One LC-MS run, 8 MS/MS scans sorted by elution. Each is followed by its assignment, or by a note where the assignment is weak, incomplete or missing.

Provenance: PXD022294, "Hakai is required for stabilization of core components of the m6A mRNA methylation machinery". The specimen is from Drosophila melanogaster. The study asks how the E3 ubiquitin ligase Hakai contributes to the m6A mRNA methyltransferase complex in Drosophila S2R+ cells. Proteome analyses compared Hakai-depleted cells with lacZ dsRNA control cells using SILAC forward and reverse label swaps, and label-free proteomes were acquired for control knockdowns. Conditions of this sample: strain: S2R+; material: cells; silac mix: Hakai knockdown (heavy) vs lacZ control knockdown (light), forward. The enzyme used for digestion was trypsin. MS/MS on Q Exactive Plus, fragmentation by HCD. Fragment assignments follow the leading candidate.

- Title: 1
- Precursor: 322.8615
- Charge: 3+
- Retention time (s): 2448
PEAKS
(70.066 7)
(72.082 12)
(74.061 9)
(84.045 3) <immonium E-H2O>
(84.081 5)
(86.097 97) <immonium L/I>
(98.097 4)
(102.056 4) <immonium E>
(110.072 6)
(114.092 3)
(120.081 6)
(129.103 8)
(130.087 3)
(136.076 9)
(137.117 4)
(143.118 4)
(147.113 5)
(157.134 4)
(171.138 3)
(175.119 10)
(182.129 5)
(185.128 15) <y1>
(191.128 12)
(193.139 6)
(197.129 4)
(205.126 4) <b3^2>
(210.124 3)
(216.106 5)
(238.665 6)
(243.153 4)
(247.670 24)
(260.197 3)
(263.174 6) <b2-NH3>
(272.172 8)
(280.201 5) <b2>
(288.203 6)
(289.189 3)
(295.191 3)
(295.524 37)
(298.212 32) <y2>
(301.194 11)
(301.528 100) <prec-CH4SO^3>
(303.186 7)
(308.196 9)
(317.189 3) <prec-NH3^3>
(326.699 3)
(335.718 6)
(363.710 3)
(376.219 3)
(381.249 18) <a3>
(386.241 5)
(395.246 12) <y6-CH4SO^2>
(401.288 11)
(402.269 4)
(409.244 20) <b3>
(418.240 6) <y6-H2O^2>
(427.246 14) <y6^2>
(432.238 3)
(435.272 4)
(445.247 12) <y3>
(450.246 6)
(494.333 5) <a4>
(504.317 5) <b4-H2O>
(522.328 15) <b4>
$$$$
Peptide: LR(+10.01)ELM(+15.99)LR(+10.01)
P(correct): 99%

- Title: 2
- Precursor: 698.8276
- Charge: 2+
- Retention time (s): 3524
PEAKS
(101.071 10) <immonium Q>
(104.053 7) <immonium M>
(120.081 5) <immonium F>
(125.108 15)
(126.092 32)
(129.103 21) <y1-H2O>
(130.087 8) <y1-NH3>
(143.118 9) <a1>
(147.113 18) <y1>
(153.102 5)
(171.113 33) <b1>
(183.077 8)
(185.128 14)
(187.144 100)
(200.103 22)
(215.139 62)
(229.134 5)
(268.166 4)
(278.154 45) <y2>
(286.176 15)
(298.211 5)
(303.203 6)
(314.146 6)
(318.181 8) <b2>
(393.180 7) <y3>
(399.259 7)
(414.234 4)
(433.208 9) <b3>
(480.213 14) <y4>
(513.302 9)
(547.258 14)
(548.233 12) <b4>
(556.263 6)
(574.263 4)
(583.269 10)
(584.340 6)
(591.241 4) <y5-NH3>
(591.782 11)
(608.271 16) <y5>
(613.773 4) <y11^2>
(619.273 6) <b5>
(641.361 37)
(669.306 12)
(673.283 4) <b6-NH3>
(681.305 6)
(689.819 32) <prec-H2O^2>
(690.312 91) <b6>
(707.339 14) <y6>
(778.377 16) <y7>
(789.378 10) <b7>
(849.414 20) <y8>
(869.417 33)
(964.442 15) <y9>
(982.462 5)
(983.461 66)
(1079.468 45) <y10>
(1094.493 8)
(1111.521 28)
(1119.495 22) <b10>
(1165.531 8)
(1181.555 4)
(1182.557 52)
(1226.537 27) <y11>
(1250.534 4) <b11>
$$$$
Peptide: (+42.01)-KFDDAAVQSDMK
P(correct): 90%

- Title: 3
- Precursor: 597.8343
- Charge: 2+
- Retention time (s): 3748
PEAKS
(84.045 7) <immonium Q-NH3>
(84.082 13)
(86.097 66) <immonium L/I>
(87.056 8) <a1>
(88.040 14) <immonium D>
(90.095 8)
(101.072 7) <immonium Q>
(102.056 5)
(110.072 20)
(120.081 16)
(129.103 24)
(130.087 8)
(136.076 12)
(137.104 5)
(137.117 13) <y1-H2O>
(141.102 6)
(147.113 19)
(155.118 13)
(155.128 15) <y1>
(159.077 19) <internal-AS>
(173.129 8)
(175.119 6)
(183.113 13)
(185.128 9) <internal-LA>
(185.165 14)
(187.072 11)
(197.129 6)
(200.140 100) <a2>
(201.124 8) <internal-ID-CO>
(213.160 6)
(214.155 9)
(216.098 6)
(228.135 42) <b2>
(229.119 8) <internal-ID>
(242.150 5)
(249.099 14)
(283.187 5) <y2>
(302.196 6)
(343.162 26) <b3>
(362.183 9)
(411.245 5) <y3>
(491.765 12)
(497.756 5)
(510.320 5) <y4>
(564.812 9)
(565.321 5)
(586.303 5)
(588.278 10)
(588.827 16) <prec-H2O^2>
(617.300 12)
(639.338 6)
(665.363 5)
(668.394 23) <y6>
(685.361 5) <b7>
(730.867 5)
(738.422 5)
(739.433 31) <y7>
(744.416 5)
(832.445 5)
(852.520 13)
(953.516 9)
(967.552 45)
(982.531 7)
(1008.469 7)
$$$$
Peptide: NIDLAASVQQK(+8.01)
P(correct): 99%

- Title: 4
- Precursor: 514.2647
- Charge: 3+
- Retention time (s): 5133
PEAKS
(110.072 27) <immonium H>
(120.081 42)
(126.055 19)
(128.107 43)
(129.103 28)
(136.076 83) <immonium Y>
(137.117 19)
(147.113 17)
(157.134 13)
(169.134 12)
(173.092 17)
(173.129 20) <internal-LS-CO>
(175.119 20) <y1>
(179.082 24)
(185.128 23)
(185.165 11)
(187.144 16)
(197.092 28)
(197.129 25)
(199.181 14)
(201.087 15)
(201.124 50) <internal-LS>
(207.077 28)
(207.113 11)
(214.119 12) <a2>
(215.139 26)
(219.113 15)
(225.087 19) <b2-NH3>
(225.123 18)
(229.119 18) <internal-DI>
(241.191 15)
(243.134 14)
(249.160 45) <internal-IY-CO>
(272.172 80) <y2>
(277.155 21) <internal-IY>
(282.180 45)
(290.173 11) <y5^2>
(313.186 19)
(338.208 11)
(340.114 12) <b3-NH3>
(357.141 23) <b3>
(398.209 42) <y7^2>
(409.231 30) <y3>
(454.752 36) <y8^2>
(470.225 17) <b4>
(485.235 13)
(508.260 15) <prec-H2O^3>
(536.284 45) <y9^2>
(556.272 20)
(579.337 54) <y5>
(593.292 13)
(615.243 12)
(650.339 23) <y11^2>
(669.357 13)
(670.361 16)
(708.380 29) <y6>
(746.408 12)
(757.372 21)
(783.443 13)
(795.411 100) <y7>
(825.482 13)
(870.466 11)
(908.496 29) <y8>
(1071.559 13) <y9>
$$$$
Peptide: (+42.01)-QADIYLSEGLHPR
P(correct): 85%

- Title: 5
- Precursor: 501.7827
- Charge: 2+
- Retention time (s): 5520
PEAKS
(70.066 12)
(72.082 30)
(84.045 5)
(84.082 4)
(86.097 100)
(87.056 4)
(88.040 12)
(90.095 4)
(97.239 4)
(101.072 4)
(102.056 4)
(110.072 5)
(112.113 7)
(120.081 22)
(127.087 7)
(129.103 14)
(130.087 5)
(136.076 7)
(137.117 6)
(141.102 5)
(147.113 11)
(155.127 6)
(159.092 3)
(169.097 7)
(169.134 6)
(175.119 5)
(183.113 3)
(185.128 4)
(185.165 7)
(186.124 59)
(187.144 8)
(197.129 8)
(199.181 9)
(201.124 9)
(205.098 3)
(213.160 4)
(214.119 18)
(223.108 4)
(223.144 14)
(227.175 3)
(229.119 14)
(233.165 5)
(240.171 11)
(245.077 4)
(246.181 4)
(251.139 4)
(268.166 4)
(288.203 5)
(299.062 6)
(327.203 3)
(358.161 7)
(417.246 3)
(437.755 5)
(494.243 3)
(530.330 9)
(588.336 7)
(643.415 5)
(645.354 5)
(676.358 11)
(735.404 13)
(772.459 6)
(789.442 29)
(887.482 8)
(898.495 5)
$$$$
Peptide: unknown

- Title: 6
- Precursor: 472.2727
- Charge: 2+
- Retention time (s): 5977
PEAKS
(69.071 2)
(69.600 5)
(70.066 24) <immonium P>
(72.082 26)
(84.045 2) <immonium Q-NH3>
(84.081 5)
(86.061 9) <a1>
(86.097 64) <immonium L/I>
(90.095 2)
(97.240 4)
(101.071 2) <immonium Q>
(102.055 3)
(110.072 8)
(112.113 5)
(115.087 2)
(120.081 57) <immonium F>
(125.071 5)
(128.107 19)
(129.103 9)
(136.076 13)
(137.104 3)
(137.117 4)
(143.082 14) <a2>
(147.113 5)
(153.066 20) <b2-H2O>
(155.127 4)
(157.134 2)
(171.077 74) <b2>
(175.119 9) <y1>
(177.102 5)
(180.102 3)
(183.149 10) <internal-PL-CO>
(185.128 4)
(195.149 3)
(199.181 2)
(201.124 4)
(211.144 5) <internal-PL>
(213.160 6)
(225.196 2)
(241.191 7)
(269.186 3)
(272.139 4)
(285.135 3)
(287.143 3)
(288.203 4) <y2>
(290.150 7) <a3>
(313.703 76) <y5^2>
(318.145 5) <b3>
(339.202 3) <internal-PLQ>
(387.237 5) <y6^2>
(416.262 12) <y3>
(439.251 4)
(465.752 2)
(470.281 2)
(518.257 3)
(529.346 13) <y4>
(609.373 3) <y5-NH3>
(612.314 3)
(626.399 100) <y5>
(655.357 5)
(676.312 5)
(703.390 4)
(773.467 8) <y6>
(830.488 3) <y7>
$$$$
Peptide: (+42.01)-AGFPLQLR
P(correct): 85%

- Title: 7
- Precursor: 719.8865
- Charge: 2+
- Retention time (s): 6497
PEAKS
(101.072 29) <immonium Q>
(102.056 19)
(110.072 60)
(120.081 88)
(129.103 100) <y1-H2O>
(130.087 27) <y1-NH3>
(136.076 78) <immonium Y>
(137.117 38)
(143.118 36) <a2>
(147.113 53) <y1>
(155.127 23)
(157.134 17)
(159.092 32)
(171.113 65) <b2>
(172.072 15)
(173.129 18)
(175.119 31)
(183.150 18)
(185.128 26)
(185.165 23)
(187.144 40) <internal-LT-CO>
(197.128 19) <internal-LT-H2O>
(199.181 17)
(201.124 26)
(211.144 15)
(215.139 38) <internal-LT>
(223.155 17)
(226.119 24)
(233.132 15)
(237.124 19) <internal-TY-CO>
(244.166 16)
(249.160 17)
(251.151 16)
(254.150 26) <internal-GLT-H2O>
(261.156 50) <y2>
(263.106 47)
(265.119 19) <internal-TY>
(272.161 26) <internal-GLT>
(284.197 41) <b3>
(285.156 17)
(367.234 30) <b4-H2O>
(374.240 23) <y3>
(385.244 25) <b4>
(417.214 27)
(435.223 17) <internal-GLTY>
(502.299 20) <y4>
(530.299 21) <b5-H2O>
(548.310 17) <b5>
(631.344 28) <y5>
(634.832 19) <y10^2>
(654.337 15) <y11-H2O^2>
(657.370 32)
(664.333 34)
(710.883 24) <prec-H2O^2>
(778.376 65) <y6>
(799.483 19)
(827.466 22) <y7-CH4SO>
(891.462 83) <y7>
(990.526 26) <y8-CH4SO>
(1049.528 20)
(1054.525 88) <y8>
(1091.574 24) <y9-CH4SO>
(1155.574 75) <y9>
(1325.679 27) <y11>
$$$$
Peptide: IGLTYLM(+15.99)Q(+0.98)QLNK
P(correct): 95%
Could also be: IGLTYLM(+15.99)QQ(+0.98)LNK [5%]
The doubt is over which residue is modified.

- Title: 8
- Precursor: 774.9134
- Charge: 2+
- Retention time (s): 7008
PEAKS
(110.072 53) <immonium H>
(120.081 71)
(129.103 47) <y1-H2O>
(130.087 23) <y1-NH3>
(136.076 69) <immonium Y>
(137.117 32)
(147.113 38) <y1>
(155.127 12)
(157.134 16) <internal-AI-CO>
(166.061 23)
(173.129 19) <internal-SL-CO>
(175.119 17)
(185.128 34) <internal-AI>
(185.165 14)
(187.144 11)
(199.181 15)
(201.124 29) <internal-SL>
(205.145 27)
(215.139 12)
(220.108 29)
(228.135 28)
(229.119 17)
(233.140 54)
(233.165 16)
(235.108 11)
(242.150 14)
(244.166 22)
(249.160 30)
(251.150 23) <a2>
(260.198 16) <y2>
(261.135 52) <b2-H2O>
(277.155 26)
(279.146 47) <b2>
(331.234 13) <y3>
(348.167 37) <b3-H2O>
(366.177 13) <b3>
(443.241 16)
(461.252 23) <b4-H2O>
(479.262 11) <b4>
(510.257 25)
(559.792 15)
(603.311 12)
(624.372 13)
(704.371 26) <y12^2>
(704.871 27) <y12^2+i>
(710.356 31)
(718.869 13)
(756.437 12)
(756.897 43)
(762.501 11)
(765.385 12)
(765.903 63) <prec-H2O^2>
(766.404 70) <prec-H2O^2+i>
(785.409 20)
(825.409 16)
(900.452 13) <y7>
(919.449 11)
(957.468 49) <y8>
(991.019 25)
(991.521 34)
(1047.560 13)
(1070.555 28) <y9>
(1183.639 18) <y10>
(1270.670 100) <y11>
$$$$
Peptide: (+42.01)-VHSLLGDYYQAIK
P(correct): 90%